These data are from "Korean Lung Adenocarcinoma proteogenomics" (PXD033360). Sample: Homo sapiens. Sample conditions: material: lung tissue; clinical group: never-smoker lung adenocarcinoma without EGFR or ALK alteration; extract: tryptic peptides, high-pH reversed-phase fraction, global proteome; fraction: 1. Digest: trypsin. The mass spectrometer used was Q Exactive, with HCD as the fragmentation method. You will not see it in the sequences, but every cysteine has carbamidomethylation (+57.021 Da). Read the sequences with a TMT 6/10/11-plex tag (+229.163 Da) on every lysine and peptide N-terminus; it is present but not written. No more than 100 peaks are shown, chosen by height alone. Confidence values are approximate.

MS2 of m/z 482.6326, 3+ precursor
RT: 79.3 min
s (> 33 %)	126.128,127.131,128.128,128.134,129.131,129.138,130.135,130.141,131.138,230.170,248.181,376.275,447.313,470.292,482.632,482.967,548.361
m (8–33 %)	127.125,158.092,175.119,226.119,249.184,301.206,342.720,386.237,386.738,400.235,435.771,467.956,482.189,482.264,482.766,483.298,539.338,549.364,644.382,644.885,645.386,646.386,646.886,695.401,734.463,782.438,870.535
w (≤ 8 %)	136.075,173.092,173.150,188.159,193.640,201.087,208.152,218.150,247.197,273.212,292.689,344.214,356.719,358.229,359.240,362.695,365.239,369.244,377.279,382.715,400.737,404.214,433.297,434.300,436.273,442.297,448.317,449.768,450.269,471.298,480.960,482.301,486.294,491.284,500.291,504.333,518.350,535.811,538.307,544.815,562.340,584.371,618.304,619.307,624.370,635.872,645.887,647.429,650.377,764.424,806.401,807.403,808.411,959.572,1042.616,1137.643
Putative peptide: RTPQSVTAK (0.99)
Error: -0.5 ppm
Share of listed intensity explained: 65%
Cleavages seen: 8 of 8
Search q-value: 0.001
Protein match: Protein LYRIC (MTDH, Q86UE4)
Position in protein: 142-150
Species: Homo sapiens
Neutral mass: 1444.876 Da
Annotation: reporter ion at 126.128, reporter ion at 127.125, reporter ion at 127.131, reporter ion at 128.128, reporter ion at 128.134, reporter ion at 129.131, reporter ion at 129.138, reporter ion at 130.135, reporter ion at 130.141, reporter ion at 131.138, b1²⁺ at 193.640, intact tag at 230.170, b3²⁺ at 292.689, b4²⁺ at 356.719, y1 at 376.275, y1 isotope at 377.279, b5²⁺ at 400.235, b5²⁺ isotope at 400.737, y2 at 447.313, y2 isotope at 448.317, b6²⁺ at 449.768, b6²⁺ isotope at 450.269, b2-NH3 at 470.292, b2-NH3 isotope at 471.298, prec³⁺ at 482.632, prec³⁺ isotope at 482.967, prec³⁺ 2nd isotope at 483.298, b7-H2O²⁺ at 491.284, b7²⁺ at 500.291, b8²⁺ at 535.811, y3 at 548.361, y3 isotope at 549.364, b3 at 584.371, y4 at 647.429, b4-NH3 at 695.401, y5 at 734.463, b5-NH3 at 782.438, y7 at 959.572, y8-H2O at 1042.616